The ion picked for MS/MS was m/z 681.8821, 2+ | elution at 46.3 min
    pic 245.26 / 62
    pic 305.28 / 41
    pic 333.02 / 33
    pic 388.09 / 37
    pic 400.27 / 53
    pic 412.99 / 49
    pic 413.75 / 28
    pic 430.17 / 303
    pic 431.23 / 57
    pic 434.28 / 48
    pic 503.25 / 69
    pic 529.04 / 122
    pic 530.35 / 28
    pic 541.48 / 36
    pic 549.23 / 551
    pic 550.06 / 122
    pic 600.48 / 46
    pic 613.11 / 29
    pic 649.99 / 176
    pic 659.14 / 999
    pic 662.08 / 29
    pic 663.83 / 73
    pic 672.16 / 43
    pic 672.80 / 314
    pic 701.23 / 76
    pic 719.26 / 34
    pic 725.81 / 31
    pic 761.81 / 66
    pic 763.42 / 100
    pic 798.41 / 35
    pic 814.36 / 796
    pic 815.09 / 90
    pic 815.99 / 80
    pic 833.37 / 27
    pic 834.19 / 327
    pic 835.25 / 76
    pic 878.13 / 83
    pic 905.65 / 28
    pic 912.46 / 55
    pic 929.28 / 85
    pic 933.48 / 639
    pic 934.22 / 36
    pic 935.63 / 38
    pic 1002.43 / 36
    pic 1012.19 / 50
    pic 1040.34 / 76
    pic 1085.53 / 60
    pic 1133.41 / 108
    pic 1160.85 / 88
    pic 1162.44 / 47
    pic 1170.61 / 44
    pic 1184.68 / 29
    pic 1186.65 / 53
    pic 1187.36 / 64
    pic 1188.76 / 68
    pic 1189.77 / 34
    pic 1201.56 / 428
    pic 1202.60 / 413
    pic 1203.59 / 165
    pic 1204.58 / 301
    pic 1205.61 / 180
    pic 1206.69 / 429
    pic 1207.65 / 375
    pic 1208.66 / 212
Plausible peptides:
1. (tmtpro)-T(fo)DLTAVPASR - 90%
Mods: a TMTpro tag on the N-terminus and formylation on T1
Explained intensity: 41%
Annotation:
    pic 245.26 / 62 ?
    pic 305.28 / 41 ?
    pic 333.02 / 33 y(3)
    pic 388.09 / 37 ?
    pic 400.27 / 53 ?
    pic 412.99 / 49 ?
    pic 413.75 / 28 ?
    pic 430.17 / 303 y(4)
    pic 431.23 / 57 y(4) M+1
    pic 434.28 / 48 b(1)
    pic 503.25 / 69 ?
    pic 529.04 / 122 y(5)
    pic 530.35 / 28 ?
    pic 541.48 / 36 ?
    pic 549.23 / 551 b(2)
    pic 550.06 / 122 b(2) M+1
    pic 600.48 / 46 ?
    pic 613.11 / 29 ?
    pic 649.99 / 176 ?
    pic 659.14 / 999 ?
    pic 662.08 / 29 ?
    pic 663.83 / 73 ?
    pic 672.16 / 43 ?
    pic 672.80 / 314 parent-18(2+)
    pic 701.23 / 76 y(7)
    pic 719.26 / 34 ?
    pic 725.81 / 31 ?
    pic 761.81 / 66 ?
    pic 763.42 / 100 b(4)
    pic 798.41 / 35 ?
    pic 814.36 / 796 y(8)
    pic 815.09 / 90 ?
    pic 815.99 / 80 ?
    pic 833.37 / 27 ?
    pic 834.19 / 327 b(5)
    pic 835.25 / 76 b(5) M+1
    pic 878.13 / 83 ?
    pic 905.65 / 28 ?
    pic 912.46 / 55 y(9)-17
    pic 929.28 / 85 y(9)
    pic 933.48 / 639 b(6)
    pic 934.22 / 36 ?
    pic 935.63 / 38 ?
    pic 1002.43 / 36 ?
    pic 1012.19 / 50 ?
    pic 1040.34 / 76 ?
    pic 1085.53 / 60 ?
    pic 1133.41 / 108 ?
    pic 1160.85 / 88 ?
    pic 1162.44 / 47 ?
    pic 1170.61 / 44 b(9)-18
    pic 1184.68 / 29 ?
    pic 1186.65 / 53 ?
    pic 1187.36 / 64 ?
    pic 1188.76 / 68 b(9)
    pic 1189.77 / 34 b(9) M+1
    pic 1201.56 / 428 ?
    pic 1202.60 / 413 ?
    pic 1203.59 / 165 ?
    pic 1204.58 / 301 ?
    pic 1205.61 / 180 ?
    pic 1206.69 / 429 ?
    pic 1207.65 / 375 ?
    pic 1208.66 / 212 ?

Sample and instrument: The sample comes from Mus musculus. Recorded for this sample: material: liver; mixed channels: liver from 8 mouse strains (129S1/SvImJ, A/J, C57BL/6J, CAST/EiJ, NOD/ShiLtJ, NZO/HlLtJ, PWK/PhJ, WSB/EiJ). Protein cleavage by trypsin. Setup: Orbitrap Eclipse, CID. The fragment scans are low resolution (about ±0.5 m/z).